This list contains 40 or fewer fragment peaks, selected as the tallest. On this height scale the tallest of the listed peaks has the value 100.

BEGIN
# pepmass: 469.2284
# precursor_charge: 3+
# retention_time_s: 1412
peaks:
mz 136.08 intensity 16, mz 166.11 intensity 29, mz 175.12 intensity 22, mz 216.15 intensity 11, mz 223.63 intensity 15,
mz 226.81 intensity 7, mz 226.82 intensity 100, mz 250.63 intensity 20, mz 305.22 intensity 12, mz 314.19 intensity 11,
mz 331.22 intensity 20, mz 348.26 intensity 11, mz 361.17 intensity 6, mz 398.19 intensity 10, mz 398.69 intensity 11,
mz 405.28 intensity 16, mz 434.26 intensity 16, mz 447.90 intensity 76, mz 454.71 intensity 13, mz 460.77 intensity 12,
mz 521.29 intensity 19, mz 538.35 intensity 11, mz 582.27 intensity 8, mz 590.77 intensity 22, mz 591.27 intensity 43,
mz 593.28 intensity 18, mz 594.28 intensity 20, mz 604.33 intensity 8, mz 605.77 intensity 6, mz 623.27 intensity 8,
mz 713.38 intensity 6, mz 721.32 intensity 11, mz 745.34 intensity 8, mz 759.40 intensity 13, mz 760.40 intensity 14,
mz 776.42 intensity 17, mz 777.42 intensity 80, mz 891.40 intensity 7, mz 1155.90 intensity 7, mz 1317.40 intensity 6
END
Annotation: 136.08: Y immonium; 166.11: y2^2; 175.12: y1; 223.63: y3^2; 305.22: cleaved tag; 314.19: y2-NH3; 331.22: y2; 361.17: y5-NH3^2; 434.26: b1; 447.90: precursor-CH4SO^3; 521.29: b2; 604.33: b3-CH4SO; 721.32: y5-NH3
Possible peptides:
1) [TMTpro]-ESM[Oxidation]YEDRR | 0.98
Mods: a TMTpro tag on the N-terminus and oxidation on M3
Calculated mass: 1404.6628 Da
Mass error: +0.4 ppm
Explained intensity: 34%
Protein: Methyl-accepting chemotaxis protein (Bd3092, Q6MIQ9)
Position in protein: 40-47
Organism: Bdellovibrio bacteriovorus
Neutral mass: 1404.663 Da
Order not shown by the fragments: M3-E5

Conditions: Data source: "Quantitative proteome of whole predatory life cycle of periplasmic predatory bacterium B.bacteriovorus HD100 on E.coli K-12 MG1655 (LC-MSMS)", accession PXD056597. Sample source (organism): Bdellovibrio bacteriovorus HD100. The sample: strain: HD100 and K-12 MG1655; material: cell pellet; genotype: wild type; medium: Ca/HEPES buffer. Digestion was done with trypsin. Recorded on Orbitrap Fusion Lumos.